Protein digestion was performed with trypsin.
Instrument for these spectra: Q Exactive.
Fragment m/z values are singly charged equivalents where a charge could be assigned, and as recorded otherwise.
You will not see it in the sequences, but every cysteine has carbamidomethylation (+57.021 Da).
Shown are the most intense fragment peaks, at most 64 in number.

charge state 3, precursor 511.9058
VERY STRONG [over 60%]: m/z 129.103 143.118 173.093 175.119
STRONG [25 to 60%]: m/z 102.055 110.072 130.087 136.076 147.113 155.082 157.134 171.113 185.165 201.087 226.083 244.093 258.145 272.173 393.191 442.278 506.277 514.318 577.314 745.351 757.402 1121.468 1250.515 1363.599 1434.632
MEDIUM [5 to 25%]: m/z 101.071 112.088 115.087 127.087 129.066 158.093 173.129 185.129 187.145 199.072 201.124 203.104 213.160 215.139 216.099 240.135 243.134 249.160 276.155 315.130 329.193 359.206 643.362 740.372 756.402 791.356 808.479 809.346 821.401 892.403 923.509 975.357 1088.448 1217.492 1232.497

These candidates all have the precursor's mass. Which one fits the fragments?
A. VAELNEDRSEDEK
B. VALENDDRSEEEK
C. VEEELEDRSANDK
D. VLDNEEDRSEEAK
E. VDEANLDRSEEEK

Option B, VALENDDRSEEEK.

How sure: 99%
Ions assigned:
147.113 y1
276.155 y2
203.104 y3++
892.403 y7
1121.468 y9
1250.515 y10
1363.599 y11
1434.632 y12
171.113 b2
129.103 y1-H2O
130.087 y1-NH3
258.145 y2-H2O
1232.497 y10-H2O
143.118 a2
102.055 immonium E
112.088 immonium R-NH3